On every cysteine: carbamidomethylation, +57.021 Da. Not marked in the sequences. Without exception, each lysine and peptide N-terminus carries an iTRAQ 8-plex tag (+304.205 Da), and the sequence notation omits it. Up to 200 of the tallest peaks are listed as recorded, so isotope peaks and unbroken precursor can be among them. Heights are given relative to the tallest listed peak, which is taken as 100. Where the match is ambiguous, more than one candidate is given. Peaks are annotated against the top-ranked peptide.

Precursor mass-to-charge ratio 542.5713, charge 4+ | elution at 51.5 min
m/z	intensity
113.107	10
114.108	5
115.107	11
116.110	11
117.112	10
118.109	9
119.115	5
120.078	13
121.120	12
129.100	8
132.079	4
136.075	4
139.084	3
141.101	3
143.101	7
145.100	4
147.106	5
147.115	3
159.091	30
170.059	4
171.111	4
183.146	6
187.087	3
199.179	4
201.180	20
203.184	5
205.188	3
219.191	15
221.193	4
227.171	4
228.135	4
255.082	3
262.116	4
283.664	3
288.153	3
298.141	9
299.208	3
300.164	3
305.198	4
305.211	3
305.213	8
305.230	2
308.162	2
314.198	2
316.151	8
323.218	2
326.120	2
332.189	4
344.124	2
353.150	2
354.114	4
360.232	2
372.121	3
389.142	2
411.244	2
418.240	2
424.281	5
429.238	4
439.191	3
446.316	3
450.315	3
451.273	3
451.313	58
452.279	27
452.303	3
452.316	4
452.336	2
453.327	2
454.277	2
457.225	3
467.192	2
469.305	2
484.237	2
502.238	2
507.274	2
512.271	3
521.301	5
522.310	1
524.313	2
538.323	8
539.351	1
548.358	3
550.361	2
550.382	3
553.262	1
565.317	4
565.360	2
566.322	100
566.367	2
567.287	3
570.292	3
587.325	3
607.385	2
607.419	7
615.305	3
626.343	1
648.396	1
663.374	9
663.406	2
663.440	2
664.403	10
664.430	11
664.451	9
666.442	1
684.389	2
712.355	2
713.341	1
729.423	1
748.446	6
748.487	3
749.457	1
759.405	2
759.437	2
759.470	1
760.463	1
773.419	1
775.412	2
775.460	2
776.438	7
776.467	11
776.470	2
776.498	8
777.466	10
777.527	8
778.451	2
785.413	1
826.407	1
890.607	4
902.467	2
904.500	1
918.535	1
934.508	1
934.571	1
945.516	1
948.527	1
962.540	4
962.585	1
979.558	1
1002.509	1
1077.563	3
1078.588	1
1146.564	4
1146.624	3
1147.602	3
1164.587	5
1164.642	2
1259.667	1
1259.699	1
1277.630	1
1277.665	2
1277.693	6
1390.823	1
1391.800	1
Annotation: 113.107 tag reporter | 114.108 tag reporter | 115.107 tag reporter | 116.110 tag reporter | 117.112 tag reporter | 118.109 tag reporter | 119.115 tag reporter | 121.120 tag reporter | 159.091 imm. W | 171.111 internal LG | 228.135 internal LGG | 298.141 internal N[Deamidated]SL-H2O | 305.211 intact tag | 316.151 internal N[Deamidated]SL | 389.142 internal WN[Deamidated]S | 424.281 a1+ | 451.313 y1+ | 452.279 b1+ | 452.316 y1+ 13C | 538.323 prec-NH3++++ | 550.382 y2+ | 566.322 b2+ | 607.419 y3+ | 663.374 b3+ | 664.430 y4+ | 759.437 b4-NH3+ | 776.467 b4+ | 777.466 b4+ 13C | 777.527 y5+ | 890.607 y6+ | 945.516 b5-NH3+ | 962.540 b5+ | 1077.563 b6+ | 1146.564 b7-H2O+ | 1164.587 b7+ | 1259.667 b8-H2O+ | 1277.693 b8+ | 1391.800 y10+
Top candidate: FNPLWN[Deamidated]SLILGGVK
How sure: very high, 99%
Modified residues: deamidation on N6 | Chemical formula: C89[13C]14H163N23[15N]2O25 | Calculated mass: 2166.2662 Da | Share of listed intensity explained: 54% | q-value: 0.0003 | From protein: Proteasome subunit beta (Ahy_A06g027479, A0A445CNU0) | Position in protein: 113-126 | Precursor neutral mass: 2166.256 Da | Order not fixed by the main ion series: none

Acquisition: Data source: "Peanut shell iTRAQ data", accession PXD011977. The biological source of the sample is Arachis hypogaea. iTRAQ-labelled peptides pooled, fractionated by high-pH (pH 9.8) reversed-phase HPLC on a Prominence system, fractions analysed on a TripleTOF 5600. Experimental condition: run type: fraction series; material: shell; extract: high-pH reversed-phase peptide fraction; itraq channels: mixed treatment conditions. Proteins were subjected to digestion with trypsin. Spectrometer: TripleTOF 5600.